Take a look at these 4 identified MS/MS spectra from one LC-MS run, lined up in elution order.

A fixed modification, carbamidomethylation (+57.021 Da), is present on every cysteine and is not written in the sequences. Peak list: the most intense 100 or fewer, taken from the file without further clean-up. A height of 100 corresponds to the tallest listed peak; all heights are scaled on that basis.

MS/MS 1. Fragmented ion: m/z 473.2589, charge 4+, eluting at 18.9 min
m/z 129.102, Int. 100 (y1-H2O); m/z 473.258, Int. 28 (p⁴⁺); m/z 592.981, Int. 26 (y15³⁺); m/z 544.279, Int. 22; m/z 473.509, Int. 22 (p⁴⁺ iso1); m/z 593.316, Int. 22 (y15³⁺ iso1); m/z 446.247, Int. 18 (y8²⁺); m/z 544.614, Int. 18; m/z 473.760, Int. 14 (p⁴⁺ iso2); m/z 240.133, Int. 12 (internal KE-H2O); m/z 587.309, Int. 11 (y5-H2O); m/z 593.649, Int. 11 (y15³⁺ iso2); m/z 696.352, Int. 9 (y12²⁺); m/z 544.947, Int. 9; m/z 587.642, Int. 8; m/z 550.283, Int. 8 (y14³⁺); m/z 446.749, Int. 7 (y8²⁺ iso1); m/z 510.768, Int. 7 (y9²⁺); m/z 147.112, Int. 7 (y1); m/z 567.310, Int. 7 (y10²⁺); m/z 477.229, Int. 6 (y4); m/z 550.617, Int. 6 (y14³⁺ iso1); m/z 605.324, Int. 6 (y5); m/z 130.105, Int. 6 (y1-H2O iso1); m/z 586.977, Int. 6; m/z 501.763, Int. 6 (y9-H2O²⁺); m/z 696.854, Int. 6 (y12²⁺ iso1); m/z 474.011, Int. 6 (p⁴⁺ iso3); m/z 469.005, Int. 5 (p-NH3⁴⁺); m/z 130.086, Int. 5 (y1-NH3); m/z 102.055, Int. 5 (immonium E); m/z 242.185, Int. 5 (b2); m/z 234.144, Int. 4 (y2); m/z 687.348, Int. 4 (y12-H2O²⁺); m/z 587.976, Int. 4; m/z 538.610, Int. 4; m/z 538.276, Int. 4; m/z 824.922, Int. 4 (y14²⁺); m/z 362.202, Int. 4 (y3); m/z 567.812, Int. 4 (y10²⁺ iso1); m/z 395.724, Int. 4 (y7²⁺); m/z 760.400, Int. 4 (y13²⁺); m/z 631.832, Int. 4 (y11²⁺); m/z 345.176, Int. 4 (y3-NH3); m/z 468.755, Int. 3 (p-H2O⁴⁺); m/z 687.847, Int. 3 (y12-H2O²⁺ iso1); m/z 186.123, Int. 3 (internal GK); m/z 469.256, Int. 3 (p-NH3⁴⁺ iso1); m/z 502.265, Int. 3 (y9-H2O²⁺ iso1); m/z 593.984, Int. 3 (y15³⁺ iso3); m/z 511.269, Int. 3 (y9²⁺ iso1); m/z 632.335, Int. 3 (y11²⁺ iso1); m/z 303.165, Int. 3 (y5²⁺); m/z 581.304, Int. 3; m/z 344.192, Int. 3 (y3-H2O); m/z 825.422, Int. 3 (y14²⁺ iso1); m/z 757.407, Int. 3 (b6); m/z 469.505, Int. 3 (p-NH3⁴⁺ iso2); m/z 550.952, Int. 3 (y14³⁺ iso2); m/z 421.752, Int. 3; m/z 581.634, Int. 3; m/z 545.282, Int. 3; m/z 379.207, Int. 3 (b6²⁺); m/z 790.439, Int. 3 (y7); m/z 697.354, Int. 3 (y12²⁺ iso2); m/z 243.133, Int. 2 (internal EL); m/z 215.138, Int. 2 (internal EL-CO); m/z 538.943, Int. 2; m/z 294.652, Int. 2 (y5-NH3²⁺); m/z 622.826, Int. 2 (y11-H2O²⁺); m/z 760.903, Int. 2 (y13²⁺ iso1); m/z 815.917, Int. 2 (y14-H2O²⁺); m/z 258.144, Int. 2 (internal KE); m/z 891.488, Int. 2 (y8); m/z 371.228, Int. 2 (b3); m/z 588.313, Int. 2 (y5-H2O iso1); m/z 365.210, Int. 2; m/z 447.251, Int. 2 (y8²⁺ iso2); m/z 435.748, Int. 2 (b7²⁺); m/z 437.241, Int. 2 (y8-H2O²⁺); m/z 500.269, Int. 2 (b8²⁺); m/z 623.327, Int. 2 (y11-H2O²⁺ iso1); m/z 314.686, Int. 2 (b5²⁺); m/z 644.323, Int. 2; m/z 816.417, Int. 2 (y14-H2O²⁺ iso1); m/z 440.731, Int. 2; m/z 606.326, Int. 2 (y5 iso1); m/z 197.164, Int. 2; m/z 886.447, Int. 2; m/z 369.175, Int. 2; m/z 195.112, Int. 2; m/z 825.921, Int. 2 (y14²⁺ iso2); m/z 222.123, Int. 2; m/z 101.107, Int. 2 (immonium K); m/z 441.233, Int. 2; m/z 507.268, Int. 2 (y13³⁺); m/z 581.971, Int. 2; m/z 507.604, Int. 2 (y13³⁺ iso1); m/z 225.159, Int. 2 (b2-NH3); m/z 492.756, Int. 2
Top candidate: LKEKEELETGKKDQSK
Assignment confidence: 0.99
Formula: C80H140N22O30 | Monoisotopic mass: 1889.0106 Da | Precursor mass error: -2.2 ppm | Explained intensity: 82% | Measured neutral mass: 1889.006 Da

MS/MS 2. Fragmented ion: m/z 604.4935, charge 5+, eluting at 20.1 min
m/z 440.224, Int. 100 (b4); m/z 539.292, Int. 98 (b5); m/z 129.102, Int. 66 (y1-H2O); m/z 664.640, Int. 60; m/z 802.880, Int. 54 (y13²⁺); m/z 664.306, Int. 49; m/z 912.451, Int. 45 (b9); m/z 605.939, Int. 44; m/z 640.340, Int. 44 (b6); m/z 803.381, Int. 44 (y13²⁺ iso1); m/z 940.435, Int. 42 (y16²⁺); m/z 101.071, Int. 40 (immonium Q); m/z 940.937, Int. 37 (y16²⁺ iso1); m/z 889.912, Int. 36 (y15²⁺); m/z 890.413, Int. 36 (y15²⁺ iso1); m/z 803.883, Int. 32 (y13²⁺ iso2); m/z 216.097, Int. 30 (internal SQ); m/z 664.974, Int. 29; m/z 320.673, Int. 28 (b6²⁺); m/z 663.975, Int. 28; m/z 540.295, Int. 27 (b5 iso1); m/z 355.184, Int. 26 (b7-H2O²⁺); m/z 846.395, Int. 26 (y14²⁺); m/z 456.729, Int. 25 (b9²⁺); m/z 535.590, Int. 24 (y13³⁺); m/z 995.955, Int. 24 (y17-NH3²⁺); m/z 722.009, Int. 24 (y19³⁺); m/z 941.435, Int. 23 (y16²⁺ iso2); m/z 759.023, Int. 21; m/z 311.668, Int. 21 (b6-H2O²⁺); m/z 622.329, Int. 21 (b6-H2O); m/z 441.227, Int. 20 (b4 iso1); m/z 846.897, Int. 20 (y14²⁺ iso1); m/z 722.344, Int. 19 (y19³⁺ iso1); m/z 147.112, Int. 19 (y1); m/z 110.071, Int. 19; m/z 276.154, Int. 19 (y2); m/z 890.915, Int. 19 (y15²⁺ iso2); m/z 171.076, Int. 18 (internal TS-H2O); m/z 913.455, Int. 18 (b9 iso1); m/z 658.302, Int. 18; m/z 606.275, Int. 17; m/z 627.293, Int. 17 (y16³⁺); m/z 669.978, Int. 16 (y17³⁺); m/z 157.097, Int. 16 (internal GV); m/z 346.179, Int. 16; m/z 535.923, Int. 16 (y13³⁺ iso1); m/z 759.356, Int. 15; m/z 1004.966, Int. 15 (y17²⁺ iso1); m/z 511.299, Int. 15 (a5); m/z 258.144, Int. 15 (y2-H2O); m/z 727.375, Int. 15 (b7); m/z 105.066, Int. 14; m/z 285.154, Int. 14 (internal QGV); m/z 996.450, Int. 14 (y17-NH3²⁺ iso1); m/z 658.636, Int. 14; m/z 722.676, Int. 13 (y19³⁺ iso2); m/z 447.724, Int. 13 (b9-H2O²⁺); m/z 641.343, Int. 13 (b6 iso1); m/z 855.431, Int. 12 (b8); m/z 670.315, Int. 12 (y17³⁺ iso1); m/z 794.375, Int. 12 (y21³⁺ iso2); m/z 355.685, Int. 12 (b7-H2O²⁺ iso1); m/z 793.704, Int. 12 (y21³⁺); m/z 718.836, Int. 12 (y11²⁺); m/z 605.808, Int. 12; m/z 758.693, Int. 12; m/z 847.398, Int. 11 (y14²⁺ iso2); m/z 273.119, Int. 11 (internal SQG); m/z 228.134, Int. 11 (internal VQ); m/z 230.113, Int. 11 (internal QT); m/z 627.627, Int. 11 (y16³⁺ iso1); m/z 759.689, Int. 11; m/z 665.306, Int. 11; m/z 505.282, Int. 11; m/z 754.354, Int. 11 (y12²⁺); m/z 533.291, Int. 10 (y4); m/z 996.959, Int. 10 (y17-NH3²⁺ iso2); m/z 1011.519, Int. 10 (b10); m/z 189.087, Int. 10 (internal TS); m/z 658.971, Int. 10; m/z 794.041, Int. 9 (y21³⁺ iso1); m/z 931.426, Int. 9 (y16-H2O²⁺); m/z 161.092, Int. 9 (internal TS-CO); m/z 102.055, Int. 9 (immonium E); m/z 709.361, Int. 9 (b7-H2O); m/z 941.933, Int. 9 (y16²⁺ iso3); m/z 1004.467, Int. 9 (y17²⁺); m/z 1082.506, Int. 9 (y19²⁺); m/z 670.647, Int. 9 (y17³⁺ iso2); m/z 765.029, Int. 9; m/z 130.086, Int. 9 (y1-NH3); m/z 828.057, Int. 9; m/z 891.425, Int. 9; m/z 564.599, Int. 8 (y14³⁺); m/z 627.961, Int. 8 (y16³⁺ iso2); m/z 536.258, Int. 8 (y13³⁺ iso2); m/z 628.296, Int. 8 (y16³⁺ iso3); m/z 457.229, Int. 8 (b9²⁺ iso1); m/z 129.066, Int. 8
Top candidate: RGPEVTSQGVQTSSPACKQEKDDKEEK
Assignment confidence: 0.99
Formula: C122H204N38O49S | Monoisotopic mass: 3017.4360 Da | Precursor mass error: -1.6 ppm | Explained intensity: 79% | Measured neutral mass: 3017.431 Da

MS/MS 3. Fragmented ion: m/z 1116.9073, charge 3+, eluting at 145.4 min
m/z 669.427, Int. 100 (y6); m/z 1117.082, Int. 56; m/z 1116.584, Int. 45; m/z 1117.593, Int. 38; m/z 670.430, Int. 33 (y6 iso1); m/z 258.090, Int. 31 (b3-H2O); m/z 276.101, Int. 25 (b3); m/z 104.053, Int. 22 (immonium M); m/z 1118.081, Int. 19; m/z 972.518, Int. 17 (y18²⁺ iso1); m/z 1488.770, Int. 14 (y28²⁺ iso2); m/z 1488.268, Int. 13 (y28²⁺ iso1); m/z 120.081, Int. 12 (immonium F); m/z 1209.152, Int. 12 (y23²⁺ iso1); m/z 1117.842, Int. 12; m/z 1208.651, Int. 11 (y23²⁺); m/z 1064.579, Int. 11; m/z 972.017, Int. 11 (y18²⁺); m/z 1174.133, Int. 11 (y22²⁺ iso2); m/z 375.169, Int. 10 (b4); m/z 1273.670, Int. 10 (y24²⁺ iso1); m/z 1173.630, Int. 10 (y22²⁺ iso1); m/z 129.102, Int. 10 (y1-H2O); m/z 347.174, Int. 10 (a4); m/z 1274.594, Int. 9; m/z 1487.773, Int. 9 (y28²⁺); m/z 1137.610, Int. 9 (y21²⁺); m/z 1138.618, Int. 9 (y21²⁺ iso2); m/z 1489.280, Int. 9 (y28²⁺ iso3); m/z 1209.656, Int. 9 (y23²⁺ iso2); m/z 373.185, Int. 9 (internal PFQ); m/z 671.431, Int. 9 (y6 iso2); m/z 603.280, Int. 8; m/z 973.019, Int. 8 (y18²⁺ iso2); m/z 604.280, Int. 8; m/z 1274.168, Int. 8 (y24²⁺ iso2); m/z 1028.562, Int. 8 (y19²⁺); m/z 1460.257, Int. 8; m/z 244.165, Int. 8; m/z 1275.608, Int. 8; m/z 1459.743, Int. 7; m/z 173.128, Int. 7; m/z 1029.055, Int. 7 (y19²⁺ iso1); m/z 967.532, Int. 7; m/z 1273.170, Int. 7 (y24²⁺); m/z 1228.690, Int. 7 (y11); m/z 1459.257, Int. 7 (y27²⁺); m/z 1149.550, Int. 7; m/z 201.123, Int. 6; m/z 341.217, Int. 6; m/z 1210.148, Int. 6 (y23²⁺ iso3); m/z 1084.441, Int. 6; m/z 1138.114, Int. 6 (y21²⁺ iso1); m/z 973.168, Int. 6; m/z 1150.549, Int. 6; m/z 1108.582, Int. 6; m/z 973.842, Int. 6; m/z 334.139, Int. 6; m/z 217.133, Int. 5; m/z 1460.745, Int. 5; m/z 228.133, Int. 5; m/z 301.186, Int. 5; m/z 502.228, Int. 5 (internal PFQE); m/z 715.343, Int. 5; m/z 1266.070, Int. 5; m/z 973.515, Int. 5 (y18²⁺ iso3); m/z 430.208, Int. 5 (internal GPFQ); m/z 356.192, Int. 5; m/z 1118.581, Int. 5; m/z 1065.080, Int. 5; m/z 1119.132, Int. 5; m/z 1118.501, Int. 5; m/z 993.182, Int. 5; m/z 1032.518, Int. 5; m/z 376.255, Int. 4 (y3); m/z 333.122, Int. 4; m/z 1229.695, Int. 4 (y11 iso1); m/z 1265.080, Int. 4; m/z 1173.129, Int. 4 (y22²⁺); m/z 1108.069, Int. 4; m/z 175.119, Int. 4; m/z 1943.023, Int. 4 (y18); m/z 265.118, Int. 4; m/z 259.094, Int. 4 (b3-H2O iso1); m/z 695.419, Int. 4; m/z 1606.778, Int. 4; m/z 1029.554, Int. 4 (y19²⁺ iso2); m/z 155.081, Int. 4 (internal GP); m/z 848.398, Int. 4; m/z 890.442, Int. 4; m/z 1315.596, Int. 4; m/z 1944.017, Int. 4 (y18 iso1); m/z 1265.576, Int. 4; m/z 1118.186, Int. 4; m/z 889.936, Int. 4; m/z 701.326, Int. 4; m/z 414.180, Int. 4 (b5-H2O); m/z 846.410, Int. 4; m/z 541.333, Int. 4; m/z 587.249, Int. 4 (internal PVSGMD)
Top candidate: GSMVGPFQEAAFALPVSGMDKPVFTDPPVKTK
Assignment confidence: 0.99
Formula: C153H238N36O44S2 | Monoisotopic mass: 3347.6934 Da | Precursor mass error: +2.0 ppm | Explained intensity: 56% | Measured neutral mass: 3347.700 Da

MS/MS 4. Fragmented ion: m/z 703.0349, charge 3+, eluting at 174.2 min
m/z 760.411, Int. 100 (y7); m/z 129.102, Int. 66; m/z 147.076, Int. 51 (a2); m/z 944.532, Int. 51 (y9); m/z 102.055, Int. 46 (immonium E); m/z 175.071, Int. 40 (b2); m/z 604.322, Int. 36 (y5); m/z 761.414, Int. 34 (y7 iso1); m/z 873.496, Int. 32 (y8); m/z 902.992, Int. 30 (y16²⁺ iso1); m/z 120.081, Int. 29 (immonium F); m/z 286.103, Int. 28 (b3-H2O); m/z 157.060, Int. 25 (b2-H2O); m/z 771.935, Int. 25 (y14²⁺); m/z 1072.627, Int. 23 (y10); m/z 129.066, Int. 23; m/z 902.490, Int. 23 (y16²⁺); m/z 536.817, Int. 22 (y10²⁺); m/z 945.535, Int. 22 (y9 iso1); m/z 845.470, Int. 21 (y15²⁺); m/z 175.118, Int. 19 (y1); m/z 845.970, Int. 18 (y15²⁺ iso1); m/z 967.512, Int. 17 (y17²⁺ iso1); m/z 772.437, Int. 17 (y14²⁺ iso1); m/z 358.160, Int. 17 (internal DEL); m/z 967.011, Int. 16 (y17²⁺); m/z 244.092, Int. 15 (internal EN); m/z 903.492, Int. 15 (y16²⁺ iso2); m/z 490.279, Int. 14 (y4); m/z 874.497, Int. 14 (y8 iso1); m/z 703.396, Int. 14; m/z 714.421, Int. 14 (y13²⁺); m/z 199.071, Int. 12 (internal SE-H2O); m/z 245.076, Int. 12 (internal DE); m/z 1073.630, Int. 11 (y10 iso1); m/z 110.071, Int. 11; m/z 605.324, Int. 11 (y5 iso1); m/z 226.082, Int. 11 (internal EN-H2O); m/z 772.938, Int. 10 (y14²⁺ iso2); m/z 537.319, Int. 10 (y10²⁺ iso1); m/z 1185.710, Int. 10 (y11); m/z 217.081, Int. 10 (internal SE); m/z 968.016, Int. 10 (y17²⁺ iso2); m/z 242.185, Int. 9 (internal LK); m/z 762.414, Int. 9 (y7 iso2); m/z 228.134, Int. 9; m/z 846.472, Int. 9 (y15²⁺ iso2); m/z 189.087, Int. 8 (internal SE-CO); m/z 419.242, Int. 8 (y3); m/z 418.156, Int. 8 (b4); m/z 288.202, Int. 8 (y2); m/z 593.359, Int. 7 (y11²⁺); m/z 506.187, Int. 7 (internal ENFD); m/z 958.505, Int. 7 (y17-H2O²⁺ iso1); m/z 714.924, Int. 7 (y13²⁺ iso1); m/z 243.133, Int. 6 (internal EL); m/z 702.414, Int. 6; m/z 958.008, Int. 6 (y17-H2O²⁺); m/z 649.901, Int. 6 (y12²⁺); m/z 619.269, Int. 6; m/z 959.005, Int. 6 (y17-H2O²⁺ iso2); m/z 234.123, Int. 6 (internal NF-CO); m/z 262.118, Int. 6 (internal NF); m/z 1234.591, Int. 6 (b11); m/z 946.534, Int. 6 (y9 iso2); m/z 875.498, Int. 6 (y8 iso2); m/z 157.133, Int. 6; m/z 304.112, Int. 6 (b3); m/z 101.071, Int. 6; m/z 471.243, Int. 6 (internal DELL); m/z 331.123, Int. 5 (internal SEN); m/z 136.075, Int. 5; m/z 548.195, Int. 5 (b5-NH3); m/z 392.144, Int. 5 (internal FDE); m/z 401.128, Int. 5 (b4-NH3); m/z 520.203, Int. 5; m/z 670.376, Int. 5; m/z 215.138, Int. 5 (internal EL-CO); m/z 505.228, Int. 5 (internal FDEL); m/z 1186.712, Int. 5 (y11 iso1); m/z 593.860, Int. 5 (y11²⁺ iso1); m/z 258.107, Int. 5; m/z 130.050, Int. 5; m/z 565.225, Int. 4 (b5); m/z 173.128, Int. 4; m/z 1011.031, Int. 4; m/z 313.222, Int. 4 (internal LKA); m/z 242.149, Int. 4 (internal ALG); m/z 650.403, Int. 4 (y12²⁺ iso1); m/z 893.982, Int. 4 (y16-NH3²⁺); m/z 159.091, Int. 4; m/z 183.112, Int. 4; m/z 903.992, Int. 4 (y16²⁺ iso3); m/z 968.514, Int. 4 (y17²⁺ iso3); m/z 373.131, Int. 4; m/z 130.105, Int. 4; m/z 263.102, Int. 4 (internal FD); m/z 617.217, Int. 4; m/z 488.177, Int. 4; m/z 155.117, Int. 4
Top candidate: SSENFDELLKALGVNAMLR
Assignment confidence: 0.99
Formula: C91H151N25O30S | Monoisotopic mass: 2106.0779 Da | Precursor mass error: +2.3 ppm | Explained intensity: 85% | Measured neutral mass: 2106.083 Da

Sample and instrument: The sample is from Homo sapiens. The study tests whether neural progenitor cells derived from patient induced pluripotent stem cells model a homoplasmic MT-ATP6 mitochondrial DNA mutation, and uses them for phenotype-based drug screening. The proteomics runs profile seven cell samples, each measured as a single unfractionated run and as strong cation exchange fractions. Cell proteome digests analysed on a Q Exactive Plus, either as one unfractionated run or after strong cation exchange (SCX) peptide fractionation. Sample conditions: method: strong cation exchange fractionation; extract: strong cation exchange peptide fraction; fraction: SCX fraction X. Protease: trypsin. The technique used to fragment the peptides was HCD.